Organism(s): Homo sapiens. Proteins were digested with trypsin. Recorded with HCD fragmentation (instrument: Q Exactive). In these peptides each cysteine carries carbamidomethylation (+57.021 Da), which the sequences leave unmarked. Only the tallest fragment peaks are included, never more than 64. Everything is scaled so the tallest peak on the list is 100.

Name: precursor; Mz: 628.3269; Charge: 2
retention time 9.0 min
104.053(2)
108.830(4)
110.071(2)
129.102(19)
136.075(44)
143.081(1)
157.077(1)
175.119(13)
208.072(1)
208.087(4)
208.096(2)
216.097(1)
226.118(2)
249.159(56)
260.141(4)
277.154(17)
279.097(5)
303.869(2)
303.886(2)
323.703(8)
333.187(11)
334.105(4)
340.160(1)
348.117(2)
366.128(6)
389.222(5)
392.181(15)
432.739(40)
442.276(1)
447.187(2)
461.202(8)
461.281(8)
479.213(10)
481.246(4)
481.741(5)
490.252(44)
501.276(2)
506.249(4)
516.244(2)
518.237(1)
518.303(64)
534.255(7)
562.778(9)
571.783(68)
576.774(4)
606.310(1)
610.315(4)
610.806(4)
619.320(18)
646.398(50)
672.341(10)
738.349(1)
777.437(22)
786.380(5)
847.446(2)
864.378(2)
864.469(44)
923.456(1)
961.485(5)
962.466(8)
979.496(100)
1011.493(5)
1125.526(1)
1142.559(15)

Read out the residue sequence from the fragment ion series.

With m/z 628.3269 and charge 2+, the precursor has a neutral mass of 1254.639 Da.

Here is the y series, read from the C-terminus and starting from water plus a proton (19.018):
y1 175.119: +156.101 = R
y3 333.187: +158.068 = maybe A + S, or G + T; order not shown
y4 461.281: +128.094 = K
y5 518.303: +57.022 = G
y6 646.398: +128.095 = K
y7 777.437: +131.039 = M
y8 864.469: +87.032 = S
y9 979.496: +115.027 = D
y10 1142.559: +163.063 = Y
Between the last y ion and the whole peptide (MH+): 113.09 = L/I

The b series goes from the N-terminus, and its starting value is a proton (1.007):
b2 277.154: +276.147 = maybe L/I + Y; order not shown
b3 392.181: +115.027 = D
b4 479.213: +87.032 = S
b6 738.349: +259.136 = maybe K + M; order not shown
b8 923.456: +185.107 = maybe G + K; order not shown
Mass difference, last b ion to MH+ minus H2O: 314.18 = maybe K + W; order not shown

That gives LYDSMKGK<158.068>R; these steps do not settle the rest. Read L as L or I.

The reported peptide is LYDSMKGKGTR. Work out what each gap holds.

Gap 158.068 -> GT (158.069)
Total: 1254.639 Da calculated, 1254.639 Da from the precursor.

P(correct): 99%
Fragment assignments:
y1+	175.119
y3+	333.187
y4+	461.281
y5+	518.303
y6+	646.398
y6++	323.703
y7+	777.437
y7++	389.222
y8+	864.469
y8++	432.739
y9+	979.496
y9++	490.252
y10+	1142.559
y10++	571.783
b2+	277.154
b3+	392.181
b4+	479.213
b6+	738.349
b8+	923.456
y5-NH3+	501.276
y8-NH3+	847.446
y9-H2O+	961.485
y9-H2O++	481.246
y10-NH3+	1125.526
y10-H2O++	562.778
b4-H2O+	461.202
b9-H2O+	962.466
b9-H2O++	481.741
a2+	249.159
precursor-H2O++	619.320
internal MK	260.141
internal YD	279.097
internal DSM	334.105
internal YDS-H2O	348.117
internal YDS	366.128
imm(M)	104.053
imm(Y)	136.075